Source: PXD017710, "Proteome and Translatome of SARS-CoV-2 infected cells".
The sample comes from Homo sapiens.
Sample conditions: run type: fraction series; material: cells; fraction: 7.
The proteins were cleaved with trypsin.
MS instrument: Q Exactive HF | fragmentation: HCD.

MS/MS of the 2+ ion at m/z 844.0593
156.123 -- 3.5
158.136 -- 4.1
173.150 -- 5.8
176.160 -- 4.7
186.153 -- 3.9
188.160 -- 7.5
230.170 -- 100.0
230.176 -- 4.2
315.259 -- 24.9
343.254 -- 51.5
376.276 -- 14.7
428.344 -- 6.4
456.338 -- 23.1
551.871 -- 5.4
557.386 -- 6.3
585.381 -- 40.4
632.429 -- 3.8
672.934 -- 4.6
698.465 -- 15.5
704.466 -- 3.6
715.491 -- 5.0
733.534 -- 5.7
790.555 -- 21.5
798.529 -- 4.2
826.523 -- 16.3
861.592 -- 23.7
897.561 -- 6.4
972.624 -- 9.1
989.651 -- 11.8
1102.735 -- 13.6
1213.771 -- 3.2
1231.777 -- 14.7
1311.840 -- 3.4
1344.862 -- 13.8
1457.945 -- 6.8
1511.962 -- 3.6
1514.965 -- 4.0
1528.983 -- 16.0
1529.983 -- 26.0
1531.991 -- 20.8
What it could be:
* [TMT6plex]-LIELQAGK[TMT6plex]K[TMT6plex]: firm
Modified residues: a TMT 6/10/11-plex tag on the N-terminus, a TMT 6/10/11-plex tag on K8 and a TMT 6/10/11-plex tag on K9
Molecular formula: C69[13C]12H142N15[15N]3O19
Calculated mass: 1686.1012 Da
Precursor mass error: +1.7 ppm
Matched intensity: 78%
Bonds covered: 8 of 8
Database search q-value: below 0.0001
Organism: Homo sapiens
Peak annotations:
  376.276 y1
  733.534 y2
  790.555 y3
  861.592 y4
  989.651 y5
  1102.735 y6
  551.871 y6 2+
  1231.777 y7
  1344.862 y8
  672.934 y8 2+
  343.254 b1
  456.338 b2
  585.381 b3
  698.465 b4
  826.523 b5
  897.561 b6
  1311.840 b8
  972.624 y5-NH3
  1213.771 y7-H2O
  315.259 a1
  428.344 a2
  557.386 a3
  798.529 a5
  230.170 cleaved tag